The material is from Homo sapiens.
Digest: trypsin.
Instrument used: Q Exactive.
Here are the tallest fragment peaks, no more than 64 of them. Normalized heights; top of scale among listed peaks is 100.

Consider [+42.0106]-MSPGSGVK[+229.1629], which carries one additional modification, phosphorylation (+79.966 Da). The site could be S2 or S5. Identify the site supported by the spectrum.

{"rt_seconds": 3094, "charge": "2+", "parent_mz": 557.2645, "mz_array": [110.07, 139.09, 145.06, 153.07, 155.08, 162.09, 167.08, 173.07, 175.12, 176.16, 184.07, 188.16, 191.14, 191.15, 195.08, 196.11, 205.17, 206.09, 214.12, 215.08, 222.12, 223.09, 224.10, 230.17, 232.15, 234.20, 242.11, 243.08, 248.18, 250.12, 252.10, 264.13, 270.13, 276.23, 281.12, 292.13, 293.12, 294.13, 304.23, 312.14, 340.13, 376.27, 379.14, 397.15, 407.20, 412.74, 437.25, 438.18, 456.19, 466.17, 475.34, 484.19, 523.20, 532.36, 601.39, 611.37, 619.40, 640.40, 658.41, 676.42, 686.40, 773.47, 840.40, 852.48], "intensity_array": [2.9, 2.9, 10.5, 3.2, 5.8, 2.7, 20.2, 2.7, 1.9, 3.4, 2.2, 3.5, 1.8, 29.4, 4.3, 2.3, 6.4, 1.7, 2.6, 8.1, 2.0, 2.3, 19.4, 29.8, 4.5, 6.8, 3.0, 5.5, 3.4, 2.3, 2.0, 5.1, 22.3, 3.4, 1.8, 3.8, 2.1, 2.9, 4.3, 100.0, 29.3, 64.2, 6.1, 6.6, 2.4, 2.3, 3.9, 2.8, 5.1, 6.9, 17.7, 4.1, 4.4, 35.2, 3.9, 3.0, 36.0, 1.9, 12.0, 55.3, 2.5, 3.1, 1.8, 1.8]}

The fragment evidence, y4 at 619.40, y5 at 676.42 and y6 at 773.47, agrees with S2 but not with S5. The modification resides on S2; written in full, [+42.0106]-MS[+79.9663]PGSGVK[+229.1629].

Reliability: 0.99
What each peak is: 145.06 int GS, 155.08 int PG, 224.10 int PGS-H2O, 230.17 tag ion, 242.11 int PGS, 243.08 b2-H3PO4, 340.13 b3-H3PO4, 376.27 y1, 397.15 b4-H3PO4, 475.34 y2, 484.19 b5-H3PO4, 532.36 y3, 601.39 y4-H2O, 619.40 y4, 658.41 y5-H2O, 676.42 y5, 773.47 y6